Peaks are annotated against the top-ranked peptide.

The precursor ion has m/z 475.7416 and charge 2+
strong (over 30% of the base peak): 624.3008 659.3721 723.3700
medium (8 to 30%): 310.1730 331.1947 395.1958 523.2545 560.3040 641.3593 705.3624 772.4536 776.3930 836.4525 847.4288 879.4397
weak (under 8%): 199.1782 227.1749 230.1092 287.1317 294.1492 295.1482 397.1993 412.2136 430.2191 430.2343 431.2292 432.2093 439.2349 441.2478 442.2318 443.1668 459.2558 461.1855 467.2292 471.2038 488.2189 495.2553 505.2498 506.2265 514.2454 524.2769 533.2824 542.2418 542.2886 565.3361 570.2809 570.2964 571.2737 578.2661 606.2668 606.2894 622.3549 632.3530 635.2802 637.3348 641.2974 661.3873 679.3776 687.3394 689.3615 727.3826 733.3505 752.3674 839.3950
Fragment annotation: 310.1730 (y2+ +YK), 565.3361 (y5+ +GVV), 622.3549 (y6+ +G), 679.3776 (y7+ +G), 879.4397 (y9+ +MS[-18.0106]), 443.1668 (b6+), 542.2418 (b7+ +V), 641.2974 (b8+ +V), 514.2454 (a7+), 467.2292 (prec-NH3++)
Assignment: AMS[-18.0106]GGGVVYK
Match confidence: 0.40
Neutral mass: 949.469 Da

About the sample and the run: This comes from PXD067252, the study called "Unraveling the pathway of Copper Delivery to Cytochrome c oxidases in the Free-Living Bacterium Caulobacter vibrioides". The sample originates from Caulobacter vibrioides NA1000. Sample conditions: strain: NA1000; material: whole cells. Proteins were subjected to digestion with trypsin. What were the spectra measured on? timsTOF Pro.